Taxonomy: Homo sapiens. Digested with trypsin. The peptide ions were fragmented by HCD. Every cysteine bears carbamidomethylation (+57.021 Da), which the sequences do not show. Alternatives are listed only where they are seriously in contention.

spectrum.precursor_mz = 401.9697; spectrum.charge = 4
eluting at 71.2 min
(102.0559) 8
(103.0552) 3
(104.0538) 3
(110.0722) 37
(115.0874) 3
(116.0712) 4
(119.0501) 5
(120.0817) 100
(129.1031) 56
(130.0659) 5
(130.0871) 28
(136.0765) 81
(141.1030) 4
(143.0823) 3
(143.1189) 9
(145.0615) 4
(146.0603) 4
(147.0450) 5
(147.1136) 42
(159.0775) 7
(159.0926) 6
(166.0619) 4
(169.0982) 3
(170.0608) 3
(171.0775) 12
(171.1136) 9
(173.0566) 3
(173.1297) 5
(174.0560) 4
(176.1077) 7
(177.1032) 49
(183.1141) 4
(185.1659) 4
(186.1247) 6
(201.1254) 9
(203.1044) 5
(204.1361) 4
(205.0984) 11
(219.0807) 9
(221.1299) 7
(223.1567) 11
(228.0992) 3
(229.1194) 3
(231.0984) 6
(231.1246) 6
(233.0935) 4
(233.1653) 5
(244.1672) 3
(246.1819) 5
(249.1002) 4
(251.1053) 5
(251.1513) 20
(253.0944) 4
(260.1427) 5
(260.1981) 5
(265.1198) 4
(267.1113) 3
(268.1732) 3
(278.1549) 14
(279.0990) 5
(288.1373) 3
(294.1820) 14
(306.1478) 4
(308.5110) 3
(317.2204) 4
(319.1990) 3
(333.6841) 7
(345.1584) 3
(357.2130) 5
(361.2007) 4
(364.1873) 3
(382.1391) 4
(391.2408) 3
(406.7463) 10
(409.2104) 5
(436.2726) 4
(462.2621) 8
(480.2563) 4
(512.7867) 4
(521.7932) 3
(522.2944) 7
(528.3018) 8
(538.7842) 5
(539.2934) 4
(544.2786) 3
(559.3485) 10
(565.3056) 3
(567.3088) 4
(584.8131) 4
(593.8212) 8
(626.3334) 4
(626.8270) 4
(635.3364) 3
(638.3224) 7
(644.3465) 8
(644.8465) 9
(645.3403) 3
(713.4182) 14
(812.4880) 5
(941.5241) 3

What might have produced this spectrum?
IGFTGSTEVGKHIMK
How sure: firm, 99%

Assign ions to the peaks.
147.1136	y1
278.1549	y2
391.2408	y3
528.3018	y4
713.4182	y6
357.2130	y6++
812.4880	y7
406.7463	y7++
941.5241	y8
521.7932	y9++
565.3056	y10++
593.8212	y11++
644.3465	y12++
171.1136	b2
539.2934	b11++
129.1031	y1-H2O
130.0871	y1-NH3
260.1427	y2-H2O
462.2621	y8-H2O++
512.7867	y9-H2O++
584.8131	y11-H2O++
635.3364	y12-H2O++
143.1189	a2
288.1373	GFT-H2O internal
306.1478	GFT internal
436.2726	GKHI internal
102.0559	imm(E)
104.0538	imm(M)
110.0722	imm(H)
120.0817	imm(F)
644.8465	y12++ isotope

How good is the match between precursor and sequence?
Calculated m/z: 401.9671; error: +6.5 ppm.

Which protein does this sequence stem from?
Cytosolic 10-formyltetrahydrofolate dehydrogenase (ALDH1L1, O75891), residues 646 to 660.

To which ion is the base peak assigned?
That peak, m/z 120.0817, is imm(F): the immonium ion of phenylalanine.